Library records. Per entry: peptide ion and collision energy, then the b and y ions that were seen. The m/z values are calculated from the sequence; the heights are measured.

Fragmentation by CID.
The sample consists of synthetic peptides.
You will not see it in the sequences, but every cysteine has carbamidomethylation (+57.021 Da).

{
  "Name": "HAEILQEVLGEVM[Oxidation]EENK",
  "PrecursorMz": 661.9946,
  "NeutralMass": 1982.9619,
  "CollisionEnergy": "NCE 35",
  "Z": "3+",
  "peaks": [[226.1186, 200, "b4 2+"], [261.1557, 1000, "y2"], [338.1459, 100, "b3"], [346.6899, 300, "b6 2+"], [383.1760, 500, "y6 2+"], [390.1983, 600, "y3"], [411.2112, 2900, "b7 2+"], [447.6973, 500, "y7 2+"], [451.2299, 500, "b4"], [460.7455, 9999, "b8 2+"], [476.2080, 1300, "y8 2+"], [517.2875, 9198, "b9 2+"], [519.2409, 1800, "y4"], [532.7501, 2199, "y9 2+"], [545.7982, 3501, "b10 2+"], [564.3140, 800, "b5"], [582.2843, 600, "y10 2+"], [610.3195, 4699, "b11 2+"], [646.8055, 500, "y11 2+"], [692.3726, 800, "b6"], [733.3714, 2400, "b13 2+"], [765.3447, 2199, "y6"], [767.3769, 400, "y13 2+"], [797.8927, 1899, "b14 2+"], [821.4152, 3601, "b7"], [823.9189, 500, "y14 2+"], [862.4140, 4599, "b15 2+"], [894.3873, 1800, "y7"], [919.4355, 4299, "b16 2+"], [920.4836, 8300, "b8"], [923.9588, 200, "y16 2+"], [951.4088, 8197, "y8"], [1033.5676, 1600, "b9"], [1064.4928, 1899, "y9"], [1090.5891, 400, "b10"], [1219.6317, 800, "b11"], [1318.7002, 200, "b12"]]
}

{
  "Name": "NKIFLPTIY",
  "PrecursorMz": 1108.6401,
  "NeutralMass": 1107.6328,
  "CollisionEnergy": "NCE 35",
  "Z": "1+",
  "peaks": [[356.2292, 400, "b3"], [493.2657, 1300, "y4"], [503.2976, 1200, "b4"], [606.3497, 700, "y5"], [616.3817, 6401, "b5"], [713.4344, 300, "b6"], [753.4182, 300, "y6"], [814.4822, 900, "b7"], [866.5022, 100, "y7"], [927.5662, 9999, "b8"], [994.5972, 100, "y8"]]
}

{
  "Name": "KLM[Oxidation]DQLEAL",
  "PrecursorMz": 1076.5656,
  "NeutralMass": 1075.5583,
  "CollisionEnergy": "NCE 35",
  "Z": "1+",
  "peaks": [[389.2217, 300, "b3"], [445.2657, 100, "y4"], [504.2487, 3798, "b4"], [573.3243, 500, "y5"], [632.3073, 600, "b5"], [688.3512, 200, "y6"], [745.3913, 3100, "b6"], [835.3866, 200, "y7"], [874.4339, 6601, "b7"], [945.4710, 9999, "b8"], [948.4706, 600, "y8"]]
}

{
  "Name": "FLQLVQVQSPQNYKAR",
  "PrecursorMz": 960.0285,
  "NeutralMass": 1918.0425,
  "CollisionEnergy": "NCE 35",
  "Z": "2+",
  "peaks": [[374.2510, 700, "y3"], [389.2183, 1999, "b3"], [482.2540, 200, "y8 2+"], [502.3024, 1700, "b4"], [537.3143, 900, "y4"], [595.8174, 300, "y10 2+"], [601.3708, 2199, "b5"], [651.3573, 1200, "y5"], [659.8467, 500, "y11 2+"], [709.3810, 1300, "y12 2+"], [729.4294, 1800, "b6"], [765.9230, 1999, "y13 2+"], [779.4158, 600, "y6"], [828.4978, 2700, "b7"], [829.9523, 2800, "y14 2+"], [837.4541, 200, "b14 2+"], [872.9727, 200, "b15 2+"], [876.4686, 8798, "y7"], [886.4943, 700, "y15 2+"], [963.5007, 700, "y8"], [1043.5884, 1400, "b9"], [1091.5592, 9799, "y9"], [1190.6277, 6298, "y10"], [1268.6997, 200, "b11"], [1318.6863, 9999, "y11"], [1382.7427, 400, "b12"], [1417.7546, 3300, "y12"], [1530.8387, 800, "y13"], [1545.8060, 500, "b13"], [1658.8973, 200, "y14"], [1673.9010, 200, "b14"], [1744.9381, 700, "b15"]]
}

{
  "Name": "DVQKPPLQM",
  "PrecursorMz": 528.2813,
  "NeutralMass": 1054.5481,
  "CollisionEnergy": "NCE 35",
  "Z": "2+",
  "peaks": [[215.1026, 1999, "b2"], [278.1169, 600, "y2"], [343.1612, 3999, "b3"], [421.2336, 7900, "y7 2+"], [453.7558, 4199, "b8 2+"], [471.2562, 2900, "b4"], [488.2537, 100, "y4"], [568.3090, 300, "b5"], [585.3065, 9999, "y5"], [713.4014, 4299, "y6"], [778.4457, 2600, "b7"], [841.4600, 3899, "y7"], [906.5043, 1500, "b8"]]
}

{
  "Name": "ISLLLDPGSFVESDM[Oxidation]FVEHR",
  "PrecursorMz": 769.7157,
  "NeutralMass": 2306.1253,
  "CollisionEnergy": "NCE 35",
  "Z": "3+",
  "peaks": [[314.2074, 600, "b3"], [427.2915, 800, "b4"], [540.3755, 400, "b5"], [655.4025, 500, "b6"], [749.8352, 100, "y12 2+"], [752.4553, 300, "b7"], [826.8723, 6000, "y14 2+"], [940.9278, 9999, "y16 2+"], [997.4698, 3701, "y17 2+"], [1054.0118, 1999, "y18 2+"], [1097.5278, 900, "y19 2+"]]
}

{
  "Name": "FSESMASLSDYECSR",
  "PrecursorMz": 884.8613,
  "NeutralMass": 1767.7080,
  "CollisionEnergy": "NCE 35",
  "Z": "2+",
  "peaks": [[422.1816, 1000, "y3"], [451.1823, 200, "b4"], [551.2242, 1500, "y4"], [582.2228, 400, "b5"], [653.2599, 700, "b6"], [714.2875, 1899, "y5"], [740.2920, 400, "b7"], [767.8110, 500, "y13 2+"], [811.3271, 300, "y14 2+"], [829.3145, 3200, "y6"], [853.3760, 1700, "b8"], [916.3465, 9999, "y7"], [940.4081, 400, "b9"], [1029.4305, 3200, "y8"], [1055.4351, 600, "b10"], [1116.4626, 6201, "y9"], [1187.4998, 4599, "y10"], [1218.4983, 300, "b11"], [1318.5402, 800, "y11"], [1347.5409, 400, "b12"], [1405.5723, 700, "y12"], [1507.5715, 100, "b13"], [1594.6036, 100, "b14"]]
}